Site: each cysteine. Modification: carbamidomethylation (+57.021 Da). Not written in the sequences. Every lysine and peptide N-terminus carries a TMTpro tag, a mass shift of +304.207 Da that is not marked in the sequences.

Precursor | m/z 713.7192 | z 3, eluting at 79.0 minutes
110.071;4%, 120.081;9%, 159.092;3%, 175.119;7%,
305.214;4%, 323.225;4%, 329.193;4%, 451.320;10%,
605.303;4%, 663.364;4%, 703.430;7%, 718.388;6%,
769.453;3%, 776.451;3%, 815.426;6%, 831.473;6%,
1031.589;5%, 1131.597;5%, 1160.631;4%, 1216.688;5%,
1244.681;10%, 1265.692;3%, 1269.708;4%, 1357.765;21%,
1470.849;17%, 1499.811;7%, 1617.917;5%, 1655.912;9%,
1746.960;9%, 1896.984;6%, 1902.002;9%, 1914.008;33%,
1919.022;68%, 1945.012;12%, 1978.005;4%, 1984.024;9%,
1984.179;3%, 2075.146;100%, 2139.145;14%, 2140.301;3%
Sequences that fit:
- DRPIEESLLLFEAM(+15.99)R 0.99
Elemental formula: C88[13C]7H156N22[15N]2O29S | Mass error: -0.4 ppm | Precursor neutral mass: 2138.136 Da | Order not fixed by the main ion series: D1-S7, A13-M14
Fragment annotation: 1357.765 (b9) | 1470.849 (b10) | 2139.145 (precursor) | 1244.681 (b8) | 1746.960 (b12) | 120.081 (imm(F)) | 1655.912 (y14-CH4SO) | 1499.811 (y13-CH4SO) | 175.119 (y1) | 718.388 (y6-CH4SO) | 831.473 (y7-CH4SO) | 1617.917 (b11) | 1031.589 (y9-CH4SO) | 1216.688 (a8) | 1131.597 (b7) | 605.303 (y5-CH4SO) | 329.193 (y3-CH4SO) | 1160.631 (y10-CH4SO) | 305.214 (whole tag) | 769.453 (b4-NH3)

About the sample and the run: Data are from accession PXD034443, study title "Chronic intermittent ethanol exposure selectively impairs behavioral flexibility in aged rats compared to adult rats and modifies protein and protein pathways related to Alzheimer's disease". Species sampled: Rattus norvegicus. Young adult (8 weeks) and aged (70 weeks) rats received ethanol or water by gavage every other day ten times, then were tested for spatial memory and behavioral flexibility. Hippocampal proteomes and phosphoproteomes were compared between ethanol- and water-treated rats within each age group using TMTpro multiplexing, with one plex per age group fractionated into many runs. The sample: material: hippocampus; time: young adult (8 weeks old at start); tmt mix: ethanol gavage and water gavage rats; fraction: 21. Protein cleavage by trypsin. The measurements were made on Q Exactive HF.